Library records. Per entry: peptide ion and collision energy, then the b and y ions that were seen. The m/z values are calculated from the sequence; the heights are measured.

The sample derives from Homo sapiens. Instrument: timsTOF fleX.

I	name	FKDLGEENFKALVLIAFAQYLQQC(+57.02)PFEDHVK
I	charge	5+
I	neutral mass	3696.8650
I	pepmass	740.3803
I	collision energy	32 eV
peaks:
> 436.219 26 = y7++
> 498.267 52 = y4
> 516.234 23 = y8++
> 540.753 50 = b9++
> 561.303 50 = b5
> 580.264 22 = y9++
> 627.310 48 = y5
> 640.320 50 = b11++
> 644.293 40 = y10++
> 690.346 47 = b6
> 696.862 42 = b12++
> 700.835 54 = y11++
> 746.396 39 = b13++
> 774.378 25 = y6
> 782.367 71 = y12++
> 802.938 77 = b14++
> 846.396 43 = y13++
> 859.480 80 = b15++
> 871.431 36 = y7
> 881.914 58 = y14++
> 894.998 100 = b16++
> 933.431 46 = b8
> 955.449 17 = y15++
> 968.533 22 = b17++
> 990.967 22 = y16++
> 1004.051 68 = b18++
> 1031.462 7 = y8
> 1047.509 40 = y17++
> 1068.080 54 = b19++
> 1080.500 36 = b9
> 1149.612 23 = b20++
> 1159.520 46 = y9
> 1208.595 31 = b10
> 1287.579 15 = y10

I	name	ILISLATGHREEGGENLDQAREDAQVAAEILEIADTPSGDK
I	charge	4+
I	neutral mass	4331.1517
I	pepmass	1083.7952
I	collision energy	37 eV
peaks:
> 503.246 68 = y5
> 719.321 29 = y7
> 790.358 100 = y8
> 953.487 48 = b18++
> 1032.484 82 = y10
> 1478.213 83 = y28++

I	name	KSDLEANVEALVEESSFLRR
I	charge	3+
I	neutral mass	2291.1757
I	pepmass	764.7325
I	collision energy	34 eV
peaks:
> 529.262 35 = b10++
> 561.799 67 = y9++
> 573.288 19 = b5
> 585.804 44 = b11++
> 635.338 21 = b12++
> 644.325 33 = b6
> 653.859 35 = y11++
> 699.859 38 = b13++
> 758.368 26 = b7
> 764.380 100 = b14++
> 765.437 45 = y6
> 824.936 32 = y14++
> 857.436 15 = b8
> 860.455 24 = y15++
> 894.479 27 = y7
> 924.976 43 = y16++
> 986.479 38 = b9
> 1023.522 41 = y8
> 1039.032 56 = y18++
> 1057.516 28 = b10
> 1082.548 19 = y19++
> 1122.590 21 = y9
> 1170.600 22 = b11

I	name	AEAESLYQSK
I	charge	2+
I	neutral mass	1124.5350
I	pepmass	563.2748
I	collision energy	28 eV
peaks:
> 201.087 23 = b2
> 234.145 19 = y2
> 272.124 14 = b3
> 362.203 8 = y3
> 401.167 9 = b4
> 488.199 12 = b5
> 525.267 23 = y4
> 601.283 8 = b6
> 638.351 13 = y5
> 725.383 100 = y6
> 764.346 7 = b7
> 854.425 25 = y7
> 892.405 13 = b8
> 925.463 64 = y8
> 979.437 11 = b9
> 1054.505 9 = y9

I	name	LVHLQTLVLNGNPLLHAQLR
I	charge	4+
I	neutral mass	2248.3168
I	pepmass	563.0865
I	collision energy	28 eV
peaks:
> 288.203 40 = y2
> 312.682 42 = y5++
> 350.219 38 = b3
> 416.262 36 = y3
> 463.303 40 = b4
> 474.293 75 = y8++
> 487.299 31 = y4
> 531.314 62 = y9++
> 559.825 70 = y10++
> 591.361 65 = b5
> 616.847 54 = y11++
> 624.358 56 = y5
> 673.389 100 = y12++
> 692.409 41 = b6
> 722.923 99 = y13++
> 737.442 38 = y6
> 805.493 83 = b7
> 850.526 17 = y7
> 904.561 65 = b8
> 947.578 41 = y8
> 1017.646 57 = b9
> 1131.688 9 = b10

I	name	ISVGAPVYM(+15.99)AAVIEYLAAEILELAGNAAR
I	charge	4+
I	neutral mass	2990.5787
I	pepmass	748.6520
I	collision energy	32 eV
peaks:
> 246.156 14 = y2
> 280.151 13 = y6++
> 317.193 4 = y3
> 357.213 9 = b4
> 401.214 13 = y8++
> 428.250 2 = b5
> 431.236 13 = y4
> 457.756 14 = y9++
> 488.258 100 = y5
> 514.298 12 = y10++
> 559.295 40 = y6
> 578.820 16 = y11++
> 672.379 42 = y7
> 801.421 42 = y8
> 852.452 15 = y16++
> 908.994 9 = y17++
> 914.505 27 = y9
> 934.470 8 = b9
> 994.047 8 = y19++
> 1027.589 7 = y10
> 1029.565 4 = y20++
> 1156.632 7 = y11
> 1175.613 8 = b12
> 1184.615 5 = y22++
> 1227.669 3 = y12
> 1288.697 7 = b13

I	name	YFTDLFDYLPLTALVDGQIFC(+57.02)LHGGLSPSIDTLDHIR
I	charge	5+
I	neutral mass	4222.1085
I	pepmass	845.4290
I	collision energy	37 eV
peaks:
> 311.139 62 = b2
> 377.714 67 = y6++
> 527.214 48 = b4
> 540.289 78 = y4
> 583.812 63 = y10++
> 627.328 63 = y11++
> 640.298 51 = b5
> 653.373 51 = y5
> 740.891 80 = y14++
> 754.421 43 = y6
> 787.366 55 = b6
> 869.448 73 = y7
> 902.393 43 = b7
> 945.978 100 = y17++
> 982.532 40 = y8
> 1019.512 84 = y18++
> 1065.456 24 = b8
> 1069.564 8 = y9
> 1166.616 22 = y10
> 1168.594 48 = y21++
> 1178.540 46 = b9
> 1275.593 70 = b10
> 1332.184 59 = y24++
> 1418.227 10 = y26++